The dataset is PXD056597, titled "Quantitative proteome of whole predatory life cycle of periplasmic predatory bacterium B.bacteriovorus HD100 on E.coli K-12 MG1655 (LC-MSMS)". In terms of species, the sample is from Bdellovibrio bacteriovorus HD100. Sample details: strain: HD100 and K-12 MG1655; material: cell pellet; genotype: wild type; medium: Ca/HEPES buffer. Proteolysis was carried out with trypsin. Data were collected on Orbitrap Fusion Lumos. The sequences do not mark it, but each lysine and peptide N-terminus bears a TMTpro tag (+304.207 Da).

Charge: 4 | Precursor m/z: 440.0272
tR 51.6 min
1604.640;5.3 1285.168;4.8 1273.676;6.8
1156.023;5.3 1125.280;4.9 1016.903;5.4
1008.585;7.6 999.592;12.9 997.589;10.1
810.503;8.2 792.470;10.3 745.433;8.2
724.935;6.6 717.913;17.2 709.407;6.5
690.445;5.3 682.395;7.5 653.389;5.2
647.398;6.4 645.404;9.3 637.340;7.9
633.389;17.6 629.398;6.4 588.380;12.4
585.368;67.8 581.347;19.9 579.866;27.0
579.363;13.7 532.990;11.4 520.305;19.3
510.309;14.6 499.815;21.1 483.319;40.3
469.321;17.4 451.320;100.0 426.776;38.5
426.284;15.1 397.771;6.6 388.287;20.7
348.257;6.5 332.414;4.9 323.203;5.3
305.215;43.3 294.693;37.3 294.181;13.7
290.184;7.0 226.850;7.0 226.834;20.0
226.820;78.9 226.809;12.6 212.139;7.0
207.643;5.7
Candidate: DKIFGHK (99%)
Modified residues: only the fixed ones | Theoretical neutral mass: 1756.0817 Da | Backbone bonds with an ion: 5 of 6 | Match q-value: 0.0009 | From protein: Probable membrane protein (Bd0482, Q6MQI4) | Protein positions: 135-141 | Precursor neutral mass: 1756.080 Da
Assigned peaks:
1604.640;5.3 [?] 1285.168;4.8 [?] 1273.676;6.8 [?]
1156.023;5.3 [?] 1125.280;4.9 [?] 1016.903;5.4 [?]
1008.585;7.6 [?] 999.592;12.9 [?] 997.589;10.1 [?]
810.503;8.2 [?] 792.470;10.3 [y4] 745.433;8.2 [?]
724.935;6.6 [?] 717.913;17.2 [?] 709.407;6.5 [?]
690.445;5.3 [?] 682.395;7.5 [?] 653.389;5.2 [?]
647.398;6.4 [?] 645.404;9.3 [y3] 637.340;7.9 [?]
633.389;17.6 [?] 629.398;6.4 [?] 588.380;12.4 [y2]
585.368;67.8 [b5^2] 581.347;19.9 [?] 579.866;27.0 [?]
579.363;13.7 [?] 532.990;11.4 [?] 520.305;19.3 [?]
510.309;14.6 [?] 499.815;21.1 [?] 483.319;40.3 [b3^2]
469.321;17.4 [?] 451.320;100.0 [y1] 426.776;38.5 [b2^2]
426.284;15.1 [?] 397.771;6.6 [?] 388.287;20.7 [?]
348.257;6.5 [?] 332.414;4.9 [?] 323.203;5.3 [y3^2]
305.215;43.3 [cleaved tag] 294.693;37.3 [y2^2] 294.181;13.7 [?]
290.184;7.0 [?] 226.850;7.0 [?] 226.834;20.0 [?]
226.820;78.9 [?] 226.809;12.6 [?] 212.139;7.0 [?]
207.643;5.7 [?]